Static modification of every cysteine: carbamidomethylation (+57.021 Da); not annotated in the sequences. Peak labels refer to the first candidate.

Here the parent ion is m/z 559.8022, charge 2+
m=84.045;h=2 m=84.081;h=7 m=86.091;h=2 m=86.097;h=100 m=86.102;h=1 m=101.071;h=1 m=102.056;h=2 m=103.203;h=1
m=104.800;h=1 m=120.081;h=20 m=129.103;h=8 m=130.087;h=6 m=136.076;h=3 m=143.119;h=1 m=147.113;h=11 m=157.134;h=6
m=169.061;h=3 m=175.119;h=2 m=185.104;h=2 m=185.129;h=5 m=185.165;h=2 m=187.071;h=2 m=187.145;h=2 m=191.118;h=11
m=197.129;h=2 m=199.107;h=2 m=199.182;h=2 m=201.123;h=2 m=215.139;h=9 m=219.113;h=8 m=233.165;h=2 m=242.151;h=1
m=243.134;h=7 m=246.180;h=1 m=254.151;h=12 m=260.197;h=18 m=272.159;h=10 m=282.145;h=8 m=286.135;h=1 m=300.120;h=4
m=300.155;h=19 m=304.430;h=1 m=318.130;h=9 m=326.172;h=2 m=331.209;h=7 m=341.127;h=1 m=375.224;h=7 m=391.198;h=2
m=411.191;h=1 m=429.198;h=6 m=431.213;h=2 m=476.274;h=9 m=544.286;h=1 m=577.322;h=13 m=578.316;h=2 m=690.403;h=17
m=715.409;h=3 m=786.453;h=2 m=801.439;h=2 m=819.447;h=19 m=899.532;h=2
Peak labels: [(86.097, "imm. L/I"), (819.447, "y7"), (300.155, "b3"), (260.197, "y2"), (690.403, "y6"), (577.322, "y5"), (147.113, "y1"), (272.159, "a3"), (476.274, "y4"), (318.130, "int TTD"), (215.139, "int TI"), (282.145, "b3-H2O"), (129.103, "y1-H2O"), (84.081, "imm. K-NH3"), (243.134, "int IE"), (375.224, "y3"), (429.198, "b4"), (130.087, "y1-NH3"), (300.120, "int TTD-H2O"), (169.061, "b2-H2O"), (187.145, "int TI-CO"), (187.071, "b2"), (431.213, "int ITTD"), (801.439, "y7-H2O"), (84.045, "imm. E-H2O"), (197.129, "int TI-H2O"), (102.056, "imm. E"), (411.191, "b4-H2O")]
Candidate: (+27.99)-GTIEITTDLK
Assignment confidence: fair
Also possible: GT(+27.99)IEITTDLK (speculative)
These differ only in where the modification sits.
Protein's organism: Sordaria macrospora | Precursor neutral mass: 1117.590 Da

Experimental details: Sample: Sordaria macrospora. The sample: genotype: wild type; medium: SWG medium. Enzyme used for proteolysis: trypsin. Acquired on Q Exactive HF with HCD.